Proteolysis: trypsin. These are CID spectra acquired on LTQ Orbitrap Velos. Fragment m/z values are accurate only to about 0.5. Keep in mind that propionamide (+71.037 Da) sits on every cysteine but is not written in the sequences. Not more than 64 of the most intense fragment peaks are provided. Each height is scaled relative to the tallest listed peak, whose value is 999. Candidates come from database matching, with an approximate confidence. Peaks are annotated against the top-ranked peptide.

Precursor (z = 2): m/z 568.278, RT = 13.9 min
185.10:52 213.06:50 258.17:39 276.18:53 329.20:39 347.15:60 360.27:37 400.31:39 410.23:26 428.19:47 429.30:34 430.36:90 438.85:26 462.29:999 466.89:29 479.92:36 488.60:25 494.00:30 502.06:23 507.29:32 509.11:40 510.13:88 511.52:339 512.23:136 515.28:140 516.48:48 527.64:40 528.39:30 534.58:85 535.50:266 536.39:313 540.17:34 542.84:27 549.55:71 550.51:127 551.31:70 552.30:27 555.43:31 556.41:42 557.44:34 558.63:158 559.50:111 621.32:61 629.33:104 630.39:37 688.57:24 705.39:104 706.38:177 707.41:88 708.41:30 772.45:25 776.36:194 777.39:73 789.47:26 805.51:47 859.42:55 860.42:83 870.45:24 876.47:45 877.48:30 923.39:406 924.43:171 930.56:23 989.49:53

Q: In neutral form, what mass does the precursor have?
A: That works out to 1134.541 Da: (m/z − 1.00728) × 2.

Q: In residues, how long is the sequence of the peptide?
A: 10 residues in total.

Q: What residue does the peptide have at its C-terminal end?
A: The residue is lysine (K).

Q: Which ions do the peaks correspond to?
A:
* 276.18 = y2
* 347.15 = y3
* 515.28 = y5
* 629.33 = y6
* 776.36 = y7
* 923.39 = y8
* 462.29 = y8²⁺
* 511.52 = y9²⁺
* 360.27 = b3
* 507.29 = b4
* 621.32 = b5
* 789.47 = b7
* 860.42 = b8
* 989.49 = b9
* 329.20 = y3-H2O
* 400.31 = y4-H2O
* 185.10 = a2
* 516.48 = y5 iso1
* 630.39 = y6 iso1
* 777.39 = y7 iso1
* 924.43 = y8 iso1

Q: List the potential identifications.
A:
  IVM[Oxidation]M[Oxidation]NPAAEK, 0.99

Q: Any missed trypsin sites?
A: It has none.

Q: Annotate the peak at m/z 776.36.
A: Assignment for m/z 776.36: y7, i.e. the last 7 residues (MNPAAEK), charge 1+.

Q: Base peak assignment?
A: The peak at m/z 462.29 is y8²⁺: the last 8 residues (MMNPAAEK), charge 2+.